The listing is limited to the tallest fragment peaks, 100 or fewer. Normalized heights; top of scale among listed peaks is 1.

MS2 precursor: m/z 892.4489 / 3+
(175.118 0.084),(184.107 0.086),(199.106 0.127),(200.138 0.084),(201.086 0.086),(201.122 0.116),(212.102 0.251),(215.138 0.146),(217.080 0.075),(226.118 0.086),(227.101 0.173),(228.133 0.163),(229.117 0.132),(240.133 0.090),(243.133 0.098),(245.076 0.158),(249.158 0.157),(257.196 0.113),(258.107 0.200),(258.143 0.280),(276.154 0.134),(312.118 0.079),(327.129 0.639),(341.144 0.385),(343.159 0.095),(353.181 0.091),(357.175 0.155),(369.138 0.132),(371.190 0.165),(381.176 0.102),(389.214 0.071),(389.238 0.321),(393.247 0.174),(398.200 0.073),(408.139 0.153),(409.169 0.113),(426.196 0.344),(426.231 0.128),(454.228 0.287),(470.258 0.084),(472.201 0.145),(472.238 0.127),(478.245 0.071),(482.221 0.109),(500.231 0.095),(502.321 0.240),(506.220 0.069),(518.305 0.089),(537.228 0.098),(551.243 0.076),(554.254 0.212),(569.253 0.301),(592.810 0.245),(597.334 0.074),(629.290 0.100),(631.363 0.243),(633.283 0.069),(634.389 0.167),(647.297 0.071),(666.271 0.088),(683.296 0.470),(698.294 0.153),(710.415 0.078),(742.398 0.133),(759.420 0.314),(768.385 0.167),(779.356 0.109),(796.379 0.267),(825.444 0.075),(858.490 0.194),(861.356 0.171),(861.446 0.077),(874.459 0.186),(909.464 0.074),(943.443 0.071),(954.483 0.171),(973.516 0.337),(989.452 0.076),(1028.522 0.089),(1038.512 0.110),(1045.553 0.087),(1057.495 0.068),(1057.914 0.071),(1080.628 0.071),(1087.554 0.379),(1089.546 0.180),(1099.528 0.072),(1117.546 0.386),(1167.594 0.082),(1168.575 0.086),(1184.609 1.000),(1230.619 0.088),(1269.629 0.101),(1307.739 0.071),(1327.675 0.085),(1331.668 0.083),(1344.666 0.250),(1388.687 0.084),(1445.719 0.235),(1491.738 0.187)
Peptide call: KKPENIDEYIGGFPNDVQEILEK
Reliability: very strong
Competing matches: nothing close
Mods: none
Error: -9.0 ppm
Intensity explained: 61%
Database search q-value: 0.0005
Source protein: YdhG-like domain-containing protein (Fjoh_4704, A5FAR7)
Protein positions: 4-26
Organism: Flavobacterium johnsoniae
Termini: one end was not made by the enzyme
Ions assigned:
- int. IGG, 228.133
- b2, 257.196
- y2-H2O, 258.143
- y2, 276.154
- int. PND, 327.129
- int. PEN, 341.144
- int. NID, 343.159
- int. QEI-H2O, 353.181
- int. ENI, 357.175
- int. QEI, 371.190
- y3, 389.238
- int. DEY, 408.139
- int. PNDV, 426.196
- int. PENI, 454.228
- int. VQEI, 470.258
- int. ENID, 472.201
- y4, 502.321
- int. PNDVQ, 554.254
- int. PENID, 569.253
- y10++, 592.810
- b5, 597.334
- y5, 631.363
- int. PNDVQE, 683.296
- int. PENIDE, 698.294
- b6, 710.415
- y6-NH3, 742.398
- y6, 759.420
- b7, 825.444
- y7, 858.490
- b8, 954.483
- y8, 973.516
- y9, 1087.554
- a9, 1089.546
- b9-H2O, 1099.528
- b9, 1117.546
- y10, 1184.609
- b10, 1230.619
- b11-H2O, 1269.629
- y11, 1331.668
- b12, 1344.666
- y12, 1388.687
- y13, 1445.719
- b13, 1491.738

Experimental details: The biological material was derived from Flavobacterium johnsoniae UW101. Recorded for this sample: strain: UW101; material: soluble fraction; extract: SDS-PAGE gel bands, trypsin digest. The protein sample was treated with trypsin for digestion. Acquired on Orbitrap Fusion Lumos.